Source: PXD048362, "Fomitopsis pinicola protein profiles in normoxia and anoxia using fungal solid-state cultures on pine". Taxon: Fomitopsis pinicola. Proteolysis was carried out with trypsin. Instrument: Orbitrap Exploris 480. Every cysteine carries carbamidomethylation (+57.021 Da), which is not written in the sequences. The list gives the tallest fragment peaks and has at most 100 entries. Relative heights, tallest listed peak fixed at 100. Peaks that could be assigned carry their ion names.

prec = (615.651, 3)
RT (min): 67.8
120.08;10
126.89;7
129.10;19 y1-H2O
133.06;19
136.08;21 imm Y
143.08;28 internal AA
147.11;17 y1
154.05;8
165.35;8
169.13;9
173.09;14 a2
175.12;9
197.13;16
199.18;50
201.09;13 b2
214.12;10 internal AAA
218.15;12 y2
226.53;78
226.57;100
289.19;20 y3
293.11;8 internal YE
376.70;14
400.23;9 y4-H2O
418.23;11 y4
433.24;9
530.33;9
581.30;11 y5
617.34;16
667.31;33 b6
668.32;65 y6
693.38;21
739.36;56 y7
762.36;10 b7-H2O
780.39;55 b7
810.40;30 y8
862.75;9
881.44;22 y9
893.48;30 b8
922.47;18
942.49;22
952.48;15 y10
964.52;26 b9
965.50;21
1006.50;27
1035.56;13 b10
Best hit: AELSHELIAAAASYEAAK
Conf.: 0.99
Theoretical neutral mass: 1843.9316 Da; Intensity explained: 53%; Bonds covered: 13 of 17; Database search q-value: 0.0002; Precursor neutral mass: 1843.931 Da